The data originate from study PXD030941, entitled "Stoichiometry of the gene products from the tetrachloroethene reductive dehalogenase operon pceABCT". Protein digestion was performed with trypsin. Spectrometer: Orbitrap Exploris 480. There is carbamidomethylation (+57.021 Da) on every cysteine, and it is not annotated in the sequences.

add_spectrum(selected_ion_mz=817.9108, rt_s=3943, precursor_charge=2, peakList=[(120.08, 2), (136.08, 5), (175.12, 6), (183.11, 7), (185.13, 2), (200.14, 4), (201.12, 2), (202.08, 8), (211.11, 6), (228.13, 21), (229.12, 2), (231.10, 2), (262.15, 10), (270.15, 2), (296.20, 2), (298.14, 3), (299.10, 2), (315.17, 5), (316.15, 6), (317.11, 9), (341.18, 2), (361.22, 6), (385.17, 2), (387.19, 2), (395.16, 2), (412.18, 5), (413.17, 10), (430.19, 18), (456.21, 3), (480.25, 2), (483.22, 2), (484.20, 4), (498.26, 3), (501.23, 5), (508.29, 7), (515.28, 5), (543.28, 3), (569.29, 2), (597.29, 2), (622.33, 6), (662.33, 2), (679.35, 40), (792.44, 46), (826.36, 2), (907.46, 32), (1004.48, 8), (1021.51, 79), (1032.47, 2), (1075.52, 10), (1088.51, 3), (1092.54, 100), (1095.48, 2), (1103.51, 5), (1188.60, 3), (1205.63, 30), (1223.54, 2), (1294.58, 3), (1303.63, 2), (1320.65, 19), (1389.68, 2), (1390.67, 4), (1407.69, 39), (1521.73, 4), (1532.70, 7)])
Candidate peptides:
#1 LNSDLANDLGNFVSR	0.99
Modifications: none; Chemical formula: C69H111N21O25; Calculated monoisotopic mass: 1633.8060 Da; Explained intensity: 89%; Cleavages seen: 14 of 14; Precursor neutral mass: 1633.807 Da
Annotation:
1092.54	y10
1021.51	y9
792.44	y7
679.35	y6
1407.69	y13
907.46	y8
1205.63	y11
228.13	b2
1320.65	y12
430.19	b4
262.15	y2
413.17	b4-NH3
1075.52	y10-NH3
317.11	int(NSD)
202.08	int(NS)
1004.48	y9-NH3
508.29	y4
211.11	b2-NH3
361.22	y3
622.33	y5
175.12	y1
316.15	int(SDL)
515.28	a5
315.17	b3
412.18	b4-H2O
1390.67	y13-NH3
1521.73	y14
200.14	a2
1188.60	y11-NH3
298.14	b3-NH3
543.28	b5
201.12	int(DL-CO)
120.08	imm(F)
387.19	int(SDLA)
1389.68	y13-H2O
826.36	b8-NH3
229.12	int(DL)
1303.63	y12-NH3
185.13	int(LA)
597.29	b6-NH3
299.10	int(NSD-H2O)
662.33	y6-NH3